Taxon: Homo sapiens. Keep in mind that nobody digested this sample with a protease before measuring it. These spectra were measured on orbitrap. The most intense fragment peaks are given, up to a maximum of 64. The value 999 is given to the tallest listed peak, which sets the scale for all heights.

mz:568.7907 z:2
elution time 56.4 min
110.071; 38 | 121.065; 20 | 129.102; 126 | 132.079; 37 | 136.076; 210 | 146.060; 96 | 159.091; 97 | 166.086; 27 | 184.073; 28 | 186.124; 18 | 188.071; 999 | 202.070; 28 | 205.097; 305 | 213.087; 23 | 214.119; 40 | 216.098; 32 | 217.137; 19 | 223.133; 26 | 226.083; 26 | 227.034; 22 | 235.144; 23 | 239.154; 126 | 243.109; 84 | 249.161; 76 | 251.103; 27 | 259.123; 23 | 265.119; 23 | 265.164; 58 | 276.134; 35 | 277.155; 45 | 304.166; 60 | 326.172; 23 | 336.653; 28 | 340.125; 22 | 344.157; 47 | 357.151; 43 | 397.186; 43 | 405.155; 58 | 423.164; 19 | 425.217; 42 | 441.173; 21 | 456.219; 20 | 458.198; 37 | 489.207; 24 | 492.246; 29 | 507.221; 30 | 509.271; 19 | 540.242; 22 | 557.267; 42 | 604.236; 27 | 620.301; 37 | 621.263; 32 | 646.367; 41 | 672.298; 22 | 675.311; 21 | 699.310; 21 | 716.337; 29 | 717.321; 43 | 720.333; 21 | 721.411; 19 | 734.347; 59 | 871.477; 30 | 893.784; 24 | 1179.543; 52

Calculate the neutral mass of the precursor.
1135.567 Da, from (m/z − 1.00728) × 2.

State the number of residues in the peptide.
The peptide has 9 residues.

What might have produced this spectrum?
1. IYTNQNVVW, probability 99%

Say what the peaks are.
205.097 [y1], 304.166 [y2], 277.155 [b2], 492.246 [b4], 620.301 [b5], 734.347 [b6], 716.337 [b6-H2O], 717.321 [b6-NH3], 249.161 [a2], 344.157 [internal TNQ], 357.151 [internal NQN], 456.219 [internal NQNV], 458.198 [internal TNQN], 507.221 [internal YTNQ], 136.076 [imm(Y)], 159.091 [imm(W)]